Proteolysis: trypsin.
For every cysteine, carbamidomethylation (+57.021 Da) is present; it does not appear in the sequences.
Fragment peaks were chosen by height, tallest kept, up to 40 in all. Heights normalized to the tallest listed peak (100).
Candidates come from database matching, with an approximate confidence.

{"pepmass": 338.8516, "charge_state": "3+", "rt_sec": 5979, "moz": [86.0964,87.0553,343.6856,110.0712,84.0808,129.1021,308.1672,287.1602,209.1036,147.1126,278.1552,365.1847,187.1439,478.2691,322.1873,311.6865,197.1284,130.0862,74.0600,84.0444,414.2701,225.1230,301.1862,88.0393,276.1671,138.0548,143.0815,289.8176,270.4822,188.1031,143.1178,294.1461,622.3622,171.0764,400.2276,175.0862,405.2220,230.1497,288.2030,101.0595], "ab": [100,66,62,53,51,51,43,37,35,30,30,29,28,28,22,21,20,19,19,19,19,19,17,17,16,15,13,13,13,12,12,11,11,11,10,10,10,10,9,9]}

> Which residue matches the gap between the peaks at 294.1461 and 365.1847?
Gap: 71.0386 | Match: alanine (A) | Residue mass: 71.0371

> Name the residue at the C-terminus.
Lysine [K].

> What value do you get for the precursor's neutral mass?
Take the m/z, subtract 1.00728, multiply what remains by 3, and you get 1013.533 Da.

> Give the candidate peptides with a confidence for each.
#1 NTLAHIAM(ox)K | confident, 99%

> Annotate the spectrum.
74.0600 = y1 2+, 84.0808 = Imm-K-NH3, 86.0964 = Imm-L/I, 87.0553 = a1, 110.0712 = Imm-H, 129.1021 = y1-H2O, 130.0862 = y1-NH3, 147.1126 = y1, 188.1031 = a2, 209.1036 = internal AH, 230.1497 = y2-CH4SO, 276.1671 = y5-CH4SO 2+, 294.1461 = y2, 301.1862 = a3, 308.1672 = y5 2+, 311.6865 = y6-CH4SO 2+, 322.1873 = internal LAH, 343.6856 = y6 2+, 365.1847 = y3, 400.2276 = y7 2+, 414.2701 = y4-CH4SO, 478.2691 = y4, 622.3622 = y6-CH4SO

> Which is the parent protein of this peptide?
Large ribosomal subunit protein uL10 (rplJ, P56036, Helicobacter pylori), residues 59 to 67.

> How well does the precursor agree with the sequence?
That is an error of +0.2 ppm, since the calculated m/z is 338.8515.